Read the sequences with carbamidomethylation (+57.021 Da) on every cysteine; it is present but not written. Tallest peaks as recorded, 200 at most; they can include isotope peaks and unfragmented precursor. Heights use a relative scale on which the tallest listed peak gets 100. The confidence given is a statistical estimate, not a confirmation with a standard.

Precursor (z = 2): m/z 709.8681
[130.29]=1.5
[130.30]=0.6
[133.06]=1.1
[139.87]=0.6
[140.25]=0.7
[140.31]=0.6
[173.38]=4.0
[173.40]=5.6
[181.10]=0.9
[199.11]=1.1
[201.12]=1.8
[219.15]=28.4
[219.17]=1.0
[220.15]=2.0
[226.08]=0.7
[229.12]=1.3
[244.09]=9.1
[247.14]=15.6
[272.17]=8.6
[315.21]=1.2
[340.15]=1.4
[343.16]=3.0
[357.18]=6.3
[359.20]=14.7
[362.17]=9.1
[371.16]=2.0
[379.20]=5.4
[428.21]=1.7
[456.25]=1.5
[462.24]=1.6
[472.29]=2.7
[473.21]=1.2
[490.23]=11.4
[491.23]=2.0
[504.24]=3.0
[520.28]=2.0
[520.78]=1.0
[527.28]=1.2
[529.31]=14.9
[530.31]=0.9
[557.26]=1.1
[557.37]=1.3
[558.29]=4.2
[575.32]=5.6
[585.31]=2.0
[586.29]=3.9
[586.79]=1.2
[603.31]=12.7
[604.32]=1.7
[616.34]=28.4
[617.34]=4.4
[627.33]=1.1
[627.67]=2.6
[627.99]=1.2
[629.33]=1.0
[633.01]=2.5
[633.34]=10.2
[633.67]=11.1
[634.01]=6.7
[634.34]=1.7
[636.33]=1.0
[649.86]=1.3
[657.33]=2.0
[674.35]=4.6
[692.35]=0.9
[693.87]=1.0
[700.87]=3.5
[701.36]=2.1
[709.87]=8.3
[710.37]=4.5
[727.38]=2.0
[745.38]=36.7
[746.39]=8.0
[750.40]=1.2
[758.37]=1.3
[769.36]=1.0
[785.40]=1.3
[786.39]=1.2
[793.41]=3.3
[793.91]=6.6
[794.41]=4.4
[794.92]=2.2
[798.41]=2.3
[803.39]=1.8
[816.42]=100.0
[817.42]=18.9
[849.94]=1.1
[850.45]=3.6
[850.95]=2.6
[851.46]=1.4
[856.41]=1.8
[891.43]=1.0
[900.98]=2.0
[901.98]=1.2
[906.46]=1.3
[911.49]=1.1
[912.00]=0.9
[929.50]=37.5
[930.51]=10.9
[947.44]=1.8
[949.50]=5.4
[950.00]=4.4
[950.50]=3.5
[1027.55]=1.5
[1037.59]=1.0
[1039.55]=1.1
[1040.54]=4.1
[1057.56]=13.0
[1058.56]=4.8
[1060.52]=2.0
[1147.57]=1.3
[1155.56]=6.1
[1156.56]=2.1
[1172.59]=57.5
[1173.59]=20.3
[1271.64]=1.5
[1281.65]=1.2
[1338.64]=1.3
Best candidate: FVDQLAESGLSPR, probability 0.99
Modifications: none | Chemical formula: C62H99N17O21 | Theoretical neutral mass: 1417.7201 Da | Bonds covered: 11 of 12 | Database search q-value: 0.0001 | Precursor neutral mass: 1417.722 Da | Order taken from the database: P12-R13
Peak labels:
- y2, 272.17
- y3, 359.20
- y4, 472.29
- y5, 529.31
- y6, 616.34
- y7, 745.38
- y8, 816.42
- y9, 929.50
- y10, 1057.56
- y11, 1172.59
- y12 2+, 636.33
- b2, 247.14
- b3, 362.17
- b4, 490.23
- b5, 603.31
- b6, 674.35
- b7, 803.39
- b9, 947.44
- b10, 1060.52
- b11, 1147.57
- y7-H2O, 727.38
- y8-H2O, 798.41
- y9-H2O, 911.49
- y9-H2O 2+, 456.25
- y10-H2O, 1039.55
- y10-NH3, 1040.54
- y10-H2O 2+, 520.28
- y11-NH3, 1155.56
- y12-H2O 2+, 627.33
- b4-NH3, 473.21
- b5-H2O, 585.31
- b5-NH3, 586.29
- b6-NH3, 657.33
- a2, 219.15
- a4, 462.24
- a5, 575.32
- prec-H2O 2+, 700.87
- prec-NH3 2+, 701.36
- prec 2+, 709.87
- int. LS, 201.12
- int. DQ, 244.09
- int. VDQ, 343.16
- int. DQL, 357.18
- int. DQLA, 428.21
- a2 isotope, 220.15
- b4 isotope, 491.23
- y10-H2O 2+ isotope, 520.78
- y5 isotope, 530.31
- b5 isotope, 604.32
- y6 isotope, 617.34
- prec 2+ isotope, 710.37
- y7 isotope, 746.39
- y8 isotope, 817.42
- y9 isotope, 930.51
- y10 isotope, 1058.56
- y11-NH3 isotope, 1156.56
- y11 isotope, 1173.59

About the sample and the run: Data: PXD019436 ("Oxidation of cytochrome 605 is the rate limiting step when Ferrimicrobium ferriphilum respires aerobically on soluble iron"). Sample organism: Ferrimicrobium acidiphilum DSM 19497. Sample conditions: run type: fraction series; strain: DSM 19497; material: cells; fraction: basic reverse phase fraction 11. The proteins underwent trypsin digestion. Recorded with HCD fragmentation (instrument: Orbitrap Fusion).